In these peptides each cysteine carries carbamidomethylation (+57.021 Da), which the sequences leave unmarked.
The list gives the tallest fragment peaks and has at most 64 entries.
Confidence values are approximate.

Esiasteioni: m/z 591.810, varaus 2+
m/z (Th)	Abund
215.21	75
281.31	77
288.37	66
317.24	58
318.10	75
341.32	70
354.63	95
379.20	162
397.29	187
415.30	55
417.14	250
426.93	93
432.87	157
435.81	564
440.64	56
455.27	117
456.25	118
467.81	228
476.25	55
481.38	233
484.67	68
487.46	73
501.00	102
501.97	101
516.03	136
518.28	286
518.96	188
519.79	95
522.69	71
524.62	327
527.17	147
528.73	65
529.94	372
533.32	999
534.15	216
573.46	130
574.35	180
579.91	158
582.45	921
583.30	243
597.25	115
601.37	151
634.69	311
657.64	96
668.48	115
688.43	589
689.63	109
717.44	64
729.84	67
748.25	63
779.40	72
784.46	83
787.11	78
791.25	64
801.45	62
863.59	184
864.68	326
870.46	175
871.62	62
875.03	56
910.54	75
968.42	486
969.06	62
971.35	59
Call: TLS(+79.97)LSALELR
How sure: high
Modified residues: phosphorylation on S3 | Elemental formula: C48H88N13O19P | Theoretical neutral mass: 1181.6057 Da | Backbone bonds with an ion: 6 of 9
Peak assignments: 288.37 is y2; 417.14 is y3; 601.37 is y5; 688.43 is y6; 801.45 is y7; 968.42 is y8; 484.67 is y8++; 215.21 is b2; 784.46 is y7-NH3; 870.46 is y8-H3PO4; 435.81 is y8-H3PO4++; 397.29 is b4-H3PO4; 668.48 is b7-H3PO4; 748.25 is b7-H2O; 910.54 is b9-H3PO4; 689.63 is y6 M+1; 871.62 is y8-H3PO4 M+1

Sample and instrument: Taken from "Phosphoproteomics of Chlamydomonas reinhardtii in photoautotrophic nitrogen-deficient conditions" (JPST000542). Proteins were digested with trypsin. Tandem mass spectra were obtained on LTQ Orbitrap. Fragment tolerance: 0.5 m/z.